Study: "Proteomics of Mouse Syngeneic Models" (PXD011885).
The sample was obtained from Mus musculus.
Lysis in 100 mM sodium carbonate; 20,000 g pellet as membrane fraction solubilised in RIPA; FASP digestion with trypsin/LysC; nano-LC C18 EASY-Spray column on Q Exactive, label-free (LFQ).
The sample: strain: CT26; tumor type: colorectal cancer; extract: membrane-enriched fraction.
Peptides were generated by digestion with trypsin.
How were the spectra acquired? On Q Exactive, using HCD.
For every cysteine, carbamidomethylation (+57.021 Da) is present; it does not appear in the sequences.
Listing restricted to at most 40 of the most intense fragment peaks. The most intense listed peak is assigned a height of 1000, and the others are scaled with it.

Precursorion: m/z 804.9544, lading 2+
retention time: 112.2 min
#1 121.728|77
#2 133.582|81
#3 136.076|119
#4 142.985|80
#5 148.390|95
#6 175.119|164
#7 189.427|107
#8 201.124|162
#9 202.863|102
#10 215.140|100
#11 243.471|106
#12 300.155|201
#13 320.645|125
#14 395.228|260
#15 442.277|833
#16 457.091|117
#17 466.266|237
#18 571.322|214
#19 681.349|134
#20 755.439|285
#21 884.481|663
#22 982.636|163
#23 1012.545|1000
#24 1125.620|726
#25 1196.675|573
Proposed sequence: ELGLALQEALEPAVR [0.99]
Mods: none
Calculated mass: 1607.8883 Da
Error: +3.7 ppm
Matched intensity: 78%
Cleavages seen: 9 of 14
From protein: Exosome complex component MTR3 (Exosc6, Q8BTW3)
Location: 122-136
Neutral mass: 1607.894 Da
Order taken from the database: E1-G3, A9-L10, P12-V14
Ion assignments:
mz,ion
175.12,y1
215.14,a2
300.16,b3
395.23,b4-H2O
442.28,y4
466.27,b5-H2O
571.32,y5
755.44,y7
884.48,y8
1012.55,y9
1125.62,y10
1196.68,y11